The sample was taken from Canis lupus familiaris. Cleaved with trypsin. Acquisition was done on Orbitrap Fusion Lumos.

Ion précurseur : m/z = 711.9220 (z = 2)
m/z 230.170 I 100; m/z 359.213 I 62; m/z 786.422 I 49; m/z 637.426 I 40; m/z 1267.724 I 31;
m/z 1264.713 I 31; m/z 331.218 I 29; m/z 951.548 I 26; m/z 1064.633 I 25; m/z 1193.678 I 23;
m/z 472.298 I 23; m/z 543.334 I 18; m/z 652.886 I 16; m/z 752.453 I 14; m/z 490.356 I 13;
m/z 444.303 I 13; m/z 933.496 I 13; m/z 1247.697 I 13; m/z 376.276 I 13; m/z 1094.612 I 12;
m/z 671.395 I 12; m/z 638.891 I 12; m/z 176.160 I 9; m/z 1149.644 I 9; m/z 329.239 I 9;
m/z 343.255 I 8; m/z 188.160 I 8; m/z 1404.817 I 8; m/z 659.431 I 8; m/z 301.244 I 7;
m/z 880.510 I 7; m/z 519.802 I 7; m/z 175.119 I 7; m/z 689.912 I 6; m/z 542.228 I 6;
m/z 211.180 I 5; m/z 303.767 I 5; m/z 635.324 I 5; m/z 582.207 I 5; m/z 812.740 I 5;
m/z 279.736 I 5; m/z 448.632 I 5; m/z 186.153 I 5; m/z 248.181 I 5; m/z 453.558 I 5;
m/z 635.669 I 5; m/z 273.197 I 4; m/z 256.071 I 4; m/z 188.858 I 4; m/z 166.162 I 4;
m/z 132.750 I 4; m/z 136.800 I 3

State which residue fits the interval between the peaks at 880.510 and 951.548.
For a gap of 71.038, the match is alanine (A), with residue mass 71.037.

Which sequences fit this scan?
[TMT6plex]-ELAAGAFGTK[TMT6plex] - very strong

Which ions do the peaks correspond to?
y1 +K[TMT6plex] (376.28), y5 (752.45), y7 +AG (880.51), y8 +A (951.55), y9 +L (1064.63), b1 +[TMT6plex]-E (359.21), b2 +L (472.30), b3 +A (543.33), b5 +AG (671.40), a1 (331.22), a2 (444.30), intact tag (230.17)

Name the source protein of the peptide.
Helicase-like transcription factor (HLTF, A0A8C0MY05), residues 978 to 987; number of other genes with the same peptide: 2.

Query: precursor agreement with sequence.
The mass error is +0.7 ppm, as the calculated m/z is 711.9215.

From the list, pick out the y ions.
y1, y5, y7, y8 and y9.